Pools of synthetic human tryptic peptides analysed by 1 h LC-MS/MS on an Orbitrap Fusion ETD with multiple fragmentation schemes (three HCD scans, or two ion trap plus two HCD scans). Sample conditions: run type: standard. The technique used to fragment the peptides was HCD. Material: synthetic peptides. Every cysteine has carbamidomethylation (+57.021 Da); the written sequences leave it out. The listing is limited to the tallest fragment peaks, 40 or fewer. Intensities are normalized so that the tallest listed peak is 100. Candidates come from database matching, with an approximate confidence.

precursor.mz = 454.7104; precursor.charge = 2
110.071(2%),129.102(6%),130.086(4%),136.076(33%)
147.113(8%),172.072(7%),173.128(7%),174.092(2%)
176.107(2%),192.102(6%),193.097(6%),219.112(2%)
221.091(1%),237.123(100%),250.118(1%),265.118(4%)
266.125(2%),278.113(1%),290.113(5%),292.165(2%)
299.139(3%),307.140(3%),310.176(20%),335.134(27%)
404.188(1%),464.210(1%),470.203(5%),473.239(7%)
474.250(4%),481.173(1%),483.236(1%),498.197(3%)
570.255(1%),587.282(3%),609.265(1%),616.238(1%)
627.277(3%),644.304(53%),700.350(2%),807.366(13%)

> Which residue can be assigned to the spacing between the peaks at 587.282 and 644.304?
It works out to 57.022, which fits glycine (G) (residue mass 57.021).

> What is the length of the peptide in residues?
Length: 7 residues.

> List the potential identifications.
TYGNYYK, 99%

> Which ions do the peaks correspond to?
237.123: a2 | 644.304: y5 | 136.076: immonium Y | 335.134: int YGN | 310.176: y2 | 807.366: y6 | 147.113: y1 | 473.239: y3 | 172.072: int GN | 193.097: int YG-CO | 129.102: y1-H2O | 265.118: b2 | 130.086: y1-NH3 | 498.197: int YGNY | 587.282: y4 | 627.277: y5-NH3 | 292.165: y2-H2O | 404.188: y6²⁺ | 221.091: int YG | 570.255: y4-NH3 | 250.118: int NY-CO | 278.113: int NY

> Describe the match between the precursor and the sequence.
Since the calculated m/z is 454.7111, the error works out to -1.5 ppm.

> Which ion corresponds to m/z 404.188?
m/z 404.188 is labelled y6²⁺, which refers to the last 6 residues (YGNYYK), charge 2+.